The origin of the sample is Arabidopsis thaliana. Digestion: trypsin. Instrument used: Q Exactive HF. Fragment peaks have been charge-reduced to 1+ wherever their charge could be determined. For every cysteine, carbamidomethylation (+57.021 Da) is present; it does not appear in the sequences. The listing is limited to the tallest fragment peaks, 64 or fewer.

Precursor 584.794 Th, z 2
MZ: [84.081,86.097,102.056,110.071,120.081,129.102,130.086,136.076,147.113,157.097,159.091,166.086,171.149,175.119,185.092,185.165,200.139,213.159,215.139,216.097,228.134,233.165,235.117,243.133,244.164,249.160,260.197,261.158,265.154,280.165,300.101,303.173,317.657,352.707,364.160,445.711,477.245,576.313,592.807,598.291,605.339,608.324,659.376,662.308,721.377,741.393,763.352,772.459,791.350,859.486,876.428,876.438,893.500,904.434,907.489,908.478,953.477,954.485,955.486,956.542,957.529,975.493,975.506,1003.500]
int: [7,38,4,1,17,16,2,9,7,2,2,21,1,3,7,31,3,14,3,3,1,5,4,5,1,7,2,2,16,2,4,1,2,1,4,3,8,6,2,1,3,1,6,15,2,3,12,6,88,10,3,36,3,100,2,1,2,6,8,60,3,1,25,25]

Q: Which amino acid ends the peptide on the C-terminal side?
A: F, that is, phenylalanine.

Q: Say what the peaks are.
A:
* 84.081 = immonium K-NH3
* 86.097 = immonium L/I
* 102.056 = immonium E
* 110.071 = immonium H
* 120.081 = immonium F
* 166.086 = y1
* 185.165 = LV-CO internal
* 213.159 = LV internal
* 215.139 = EL-CO internal
* 235.117 = PH internal
* 243.133 = EL internal
* 265.154 = y2
* 300.101 = b3
* 364.160 = PHE internal
* 477.245 = PHEL internal
* 576.313 = PHELV internal
* 662.308 = b6
* 741.393 = y6
* 763.352 = a7
* 791.350 = b7
* 876.438 = a8
* 904.434 = b8
* 975.506 = a9
* 1003.500 = b9

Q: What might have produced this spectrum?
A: {"(pyro)-QGMKPHELVF": "very high"}

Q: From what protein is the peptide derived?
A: Large ribosomal subunit protein eL6z (RPL6A, Q9FZ76), residues 224 to 233 (other genes whose proteins hold it: 10).

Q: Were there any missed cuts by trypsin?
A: Zero missed sites.

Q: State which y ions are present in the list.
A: y1, y2 and y6.